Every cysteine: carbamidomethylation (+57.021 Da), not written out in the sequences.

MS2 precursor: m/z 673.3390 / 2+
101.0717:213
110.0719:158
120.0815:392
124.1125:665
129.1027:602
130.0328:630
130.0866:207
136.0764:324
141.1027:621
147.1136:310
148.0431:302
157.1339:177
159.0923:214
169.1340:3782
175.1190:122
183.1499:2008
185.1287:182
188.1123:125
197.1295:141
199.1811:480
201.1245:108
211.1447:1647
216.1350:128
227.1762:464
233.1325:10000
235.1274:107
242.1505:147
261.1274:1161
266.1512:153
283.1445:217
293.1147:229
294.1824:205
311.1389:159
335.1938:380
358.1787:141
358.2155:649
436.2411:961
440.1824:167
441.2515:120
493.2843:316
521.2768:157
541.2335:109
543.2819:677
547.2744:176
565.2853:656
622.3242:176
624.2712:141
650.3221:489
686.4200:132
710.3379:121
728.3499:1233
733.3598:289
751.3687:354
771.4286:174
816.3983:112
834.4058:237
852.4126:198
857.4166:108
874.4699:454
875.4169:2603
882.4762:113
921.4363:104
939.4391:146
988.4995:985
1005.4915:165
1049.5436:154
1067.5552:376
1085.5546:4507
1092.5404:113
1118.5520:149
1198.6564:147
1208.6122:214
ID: M[+15.9949]LPLFYETTSK
Confidence in the match: very strong
PTMs: oxidation on M1
Elemental formula: C62H96N12O19S
Precursor mass error: -0.1 ppm
Share of listed intensity explained: 73%
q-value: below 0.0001
Source protein: Obg-like ATPase 1 (FUG_LOCUS452761, A0A2H3GIU2)
Residues: 180-190
Order not fixed by the main ion series: M1-L2, T9-S10
Interpreted peaks:
233.1325: a2
1085.5546: y9
875.4169: y7
183.1499: LP-CO internal
211.1447: LP internal
728.3499: y6
261.1274: b2
988.4995: y8
436.2411: y4
543.2819: y9^2
565.2853: y5
358.2155: PLF internal
129.1027: y1-H2O
650.3221: PLFYE internal
120.0815: immonium F
335.1938: y3
1067.5552: y9-H2O
751.3687: PLFYET internal
136.0764: immonium Y
147.1136: y1
293.1147: YE internal
283.1445: y5^2
130.0866: y1-NH3
294.1824: b3-CH4SO
547.2744: y5-H2O
440.1824: FYE internal
311.1389: FY internal
521.2768: PLFY internal
197.1295: b2-CH4SO
358.1787: b3
216.1350: y2-H2O
710.3379: y6-H2O
541.2335: FYET internal
857.4166: y7-H2O

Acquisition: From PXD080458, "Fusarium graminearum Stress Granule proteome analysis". Source organism: Fusarium graminearum. Digestion enzyme: trypsin. Data acquired on Q Exactive.